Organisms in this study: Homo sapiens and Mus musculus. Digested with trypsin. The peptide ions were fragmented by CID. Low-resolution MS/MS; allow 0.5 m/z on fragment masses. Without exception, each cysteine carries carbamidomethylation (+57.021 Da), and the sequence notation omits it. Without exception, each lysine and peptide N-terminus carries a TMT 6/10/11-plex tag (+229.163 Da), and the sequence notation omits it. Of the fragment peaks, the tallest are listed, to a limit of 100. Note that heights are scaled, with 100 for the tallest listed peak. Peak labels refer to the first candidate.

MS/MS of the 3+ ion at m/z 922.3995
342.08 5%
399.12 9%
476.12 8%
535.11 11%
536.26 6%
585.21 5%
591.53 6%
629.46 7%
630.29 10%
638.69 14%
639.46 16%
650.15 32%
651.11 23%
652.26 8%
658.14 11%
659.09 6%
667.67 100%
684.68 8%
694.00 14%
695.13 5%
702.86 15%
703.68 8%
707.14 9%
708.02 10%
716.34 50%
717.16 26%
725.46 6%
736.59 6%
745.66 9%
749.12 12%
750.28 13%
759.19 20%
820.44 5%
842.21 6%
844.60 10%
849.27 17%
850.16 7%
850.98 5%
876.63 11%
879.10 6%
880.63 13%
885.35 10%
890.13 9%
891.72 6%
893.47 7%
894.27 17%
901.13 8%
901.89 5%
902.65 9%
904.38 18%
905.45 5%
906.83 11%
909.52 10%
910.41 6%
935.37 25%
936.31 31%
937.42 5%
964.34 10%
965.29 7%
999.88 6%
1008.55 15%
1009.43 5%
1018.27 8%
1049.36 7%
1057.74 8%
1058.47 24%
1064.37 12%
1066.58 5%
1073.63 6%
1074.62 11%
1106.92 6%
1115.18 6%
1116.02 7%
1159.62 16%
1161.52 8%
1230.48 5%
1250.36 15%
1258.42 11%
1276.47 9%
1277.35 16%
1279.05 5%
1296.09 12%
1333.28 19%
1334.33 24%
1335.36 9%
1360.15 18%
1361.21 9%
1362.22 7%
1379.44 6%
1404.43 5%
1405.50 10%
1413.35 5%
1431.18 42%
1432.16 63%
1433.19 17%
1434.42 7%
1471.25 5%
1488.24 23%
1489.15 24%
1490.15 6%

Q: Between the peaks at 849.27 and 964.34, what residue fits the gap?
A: The spacing comes out at 115.07. That corresponds to aspartate (D), residue mass 115.03.

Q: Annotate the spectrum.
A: y4 = 535.11, y5 = 650.15, y6 = 749.12, y8 = 935.37, y9 = 1064.37, y11 = 1276.47, y11++ = 638.69, y12 = 1333.28, y12++ = 667.67, y13 = 1404.43, y13++ = 702.86, y16++ = 844.60, y18++ = 901.13, b2 = 476.12, b5 = 849.27, b6 = 964.34, b10 = 1250.36, b12 = 1432.16, b12++ = 716.34, b13++ = 745.66, b19++ = 1058.47, b20++ = 1116.02, b21++ = 1159.62, b23++ = 1296.09, y11-H2O = 1258.42, b15-H2O++ = 842.21, b16-H2O++ = 906.83, b18-H2O++ = 999.88, b19-H2O++ = 1049.36, b20-H2O++ = 1106.92, b22-H2O++ = 1230.48, a6 = 936.31, b5 isotope = 850.16, b6 isotope = 965.29, b12 isotope = 1433.19

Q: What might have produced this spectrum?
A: FVDEEDGGDGQ[Ammonia-loss]AGPDEGEVDSCLR, 0.85

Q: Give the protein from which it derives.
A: Actin-related protein 2/3 complex subunit 5 (ARPC5, O15511, Homo sapiens), residues 24 to 47; the same sequence is also encoded elsewhere (other genes: 1).

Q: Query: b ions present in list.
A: b2, b5, b6, b10, b12, b13, b19, b20, b21 and b23.

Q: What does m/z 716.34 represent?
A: The peak at m/z 716.34 comes from b12++, that is, the first 12 residues (FVDEEDGGDGQA), charge 2+.

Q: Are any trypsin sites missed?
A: No, none.